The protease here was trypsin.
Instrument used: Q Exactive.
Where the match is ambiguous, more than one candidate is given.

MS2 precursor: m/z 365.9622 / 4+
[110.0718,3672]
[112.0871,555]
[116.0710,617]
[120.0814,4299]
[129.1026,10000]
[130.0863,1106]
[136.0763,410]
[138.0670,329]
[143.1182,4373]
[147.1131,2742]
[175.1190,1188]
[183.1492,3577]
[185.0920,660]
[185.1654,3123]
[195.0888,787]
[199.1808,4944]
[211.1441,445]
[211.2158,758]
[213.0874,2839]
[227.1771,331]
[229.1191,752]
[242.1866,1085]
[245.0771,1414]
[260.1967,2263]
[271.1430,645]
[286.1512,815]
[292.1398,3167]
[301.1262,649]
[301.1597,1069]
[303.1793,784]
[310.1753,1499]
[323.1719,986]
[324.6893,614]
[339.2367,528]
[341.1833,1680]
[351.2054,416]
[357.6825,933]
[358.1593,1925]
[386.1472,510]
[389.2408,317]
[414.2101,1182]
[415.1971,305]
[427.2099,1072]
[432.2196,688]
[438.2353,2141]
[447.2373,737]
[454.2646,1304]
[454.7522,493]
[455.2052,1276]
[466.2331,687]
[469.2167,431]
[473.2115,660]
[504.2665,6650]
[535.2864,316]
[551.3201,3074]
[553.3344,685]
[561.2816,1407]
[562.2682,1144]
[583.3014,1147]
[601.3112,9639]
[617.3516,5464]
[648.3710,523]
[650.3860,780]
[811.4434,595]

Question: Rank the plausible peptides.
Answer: VIKPDPPIPGHYK
Certainty: secure

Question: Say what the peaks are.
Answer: 110.0718 is immonium H | 129.1026 is y1-H2O | 130.0863 is y1-NH3 | 136.0763 is immonium Y | 147.1131 is y1 | 185.1654 is a2 | 211.1441 is b4-NH3 2+ | 292.1398 is internal PGH | 301.1597 is y5 2+ | 310.1753 is y2 | 339.2367 is internal IKP | 341.1833 is internal KPD | 438.2353 is internal KPDP | 447.2373 is y3 | 454.2646 is internal IKPD | 454.7522 is y8 2+ | 455.2052 is internal PGHY | 504.2665 is y4 | 553.3344 is b5 | 601.3112 is y5 | 650.3860 is b6 | 811.4434 is y7

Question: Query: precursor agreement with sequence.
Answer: The error is +0.7 ppm relative to the theoretical m/z of 365.9620.

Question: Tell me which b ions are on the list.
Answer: b5 and b6.

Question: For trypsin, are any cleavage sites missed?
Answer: Missed cleavages: none.

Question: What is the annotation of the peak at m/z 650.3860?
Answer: Ion b6 is the peak at m/z 650.3860: the first 6 residues (VIKPDP), charge 1+.